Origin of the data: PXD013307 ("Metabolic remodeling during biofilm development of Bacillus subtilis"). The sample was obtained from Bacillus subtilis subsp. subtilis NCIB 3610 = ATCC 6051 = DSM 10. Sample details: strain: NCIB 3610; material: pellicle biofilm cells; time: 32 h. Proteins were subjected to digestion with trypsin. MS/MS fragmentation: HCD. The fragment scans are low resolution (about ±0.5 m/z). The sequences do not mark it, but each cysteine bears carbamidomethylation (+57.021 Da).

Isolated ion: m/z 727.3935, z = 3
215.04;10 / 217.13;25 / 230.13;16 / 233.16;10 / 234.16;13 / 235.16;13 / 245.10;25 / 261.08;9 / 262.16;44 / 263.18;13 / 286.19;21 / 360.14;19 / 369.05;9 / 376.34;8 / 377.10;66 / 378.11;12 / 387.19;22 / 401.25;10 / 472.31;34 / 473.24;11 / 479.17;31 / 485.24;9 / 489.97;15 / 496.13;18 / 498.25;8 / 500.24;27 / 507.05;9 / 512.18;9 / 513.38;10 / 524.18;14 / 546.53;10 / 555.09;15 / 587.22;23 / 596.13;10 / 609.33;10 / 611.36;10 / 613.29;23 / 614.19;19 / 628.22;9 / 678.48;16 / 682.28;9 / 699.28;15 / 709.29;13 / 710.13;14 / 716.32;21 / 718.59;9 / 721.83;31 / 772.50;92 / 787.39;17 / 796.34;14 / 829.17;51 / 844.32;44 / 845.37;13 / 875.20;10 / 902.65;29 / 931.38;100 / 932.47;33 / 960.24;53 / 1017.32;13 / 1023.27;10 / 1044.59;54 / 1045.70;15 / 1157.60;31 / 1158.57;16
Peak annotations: y9 931.38, y14^2+ 772.50, b3 377.10, y10 1044.59, y17^2+ 960.24, y15^2+ 829.17, b2 262.16, y8 844.32, y4 472.31, y9 isotope 932.47, y11 1157.60, y16^2+ 902.65, b2-NH3 245.10, y5 587.22, y6 716.32, b3-NH3 360.14, y7 787.39, y12^2+ or y18^3+ 678.48, y11 isotope 1158.57, y10 isotope 1045.70, y6-NH3 699.28, b4 524.18, y18^2+ 1017.32, y8 isotope 845.37, a2 234.16, b3 isotope 378.11, y4 isotope 473.24, b8 1023.27, y3 401.25, b4-NH3 507.05, b8^2+ 512.18
Likeliest peptide: FNDFITSK[+70.0419]LLSGAEDALLR (low)
Observed mass: 2179.159 Da